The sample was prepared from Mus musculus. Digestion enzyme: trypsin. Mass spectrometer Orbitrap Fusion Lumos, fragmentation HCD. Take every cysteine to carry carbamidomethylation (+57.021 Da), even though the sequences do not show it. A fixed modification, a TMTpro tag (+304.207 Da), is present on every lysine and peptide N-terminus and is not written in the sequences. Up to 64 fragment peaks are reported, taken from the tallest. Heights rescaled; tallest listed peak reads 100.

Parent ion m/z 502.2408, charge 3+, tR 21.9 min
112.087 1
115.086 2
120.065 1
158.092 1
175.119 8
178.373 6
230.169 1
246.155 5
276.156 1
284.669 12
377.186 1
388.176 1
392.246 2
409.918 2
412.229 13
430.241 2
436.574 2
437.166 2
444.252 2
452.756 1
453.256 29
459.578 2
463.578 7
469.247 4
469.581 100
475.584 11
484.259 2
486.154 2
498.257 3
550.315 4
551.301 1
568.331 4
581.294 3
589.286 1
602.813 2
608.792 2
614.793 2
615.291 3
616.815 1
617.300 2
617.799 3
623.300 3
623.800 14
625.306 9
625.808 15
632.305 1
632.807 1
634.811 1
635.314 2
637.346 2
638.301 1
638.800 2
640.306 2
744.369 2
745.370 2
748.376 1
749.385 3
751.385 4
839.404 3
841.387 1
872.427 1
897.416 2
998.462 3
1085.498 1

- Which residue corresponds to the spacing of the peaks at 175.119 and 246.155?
  The match is alanine (A): gap 71.036, residue mass 71.037.

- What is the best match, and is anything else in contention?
  STGSSDRPS[+79.9663]AR (confident, 99%)

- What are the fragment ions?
  112.09  imm(R-NH3)
158.09  y1-NH3+
175.12  y1+
246.16  y2+
284.67  y5-H3PO4++
392.25  b1+
412.23  y4-H3PO4+
469.58  parent-H3PO4+++
498.26  b7++
550.32  b3+
568.33  y5-H3PO4+
581.29  b9-H3PO4++
616.82  b10-H3PO4++
637.35  b4+
839.40  b6+

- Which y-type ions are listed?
  y1 and y2.

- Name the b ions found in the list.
  b1, b3, b4, b6 and b7.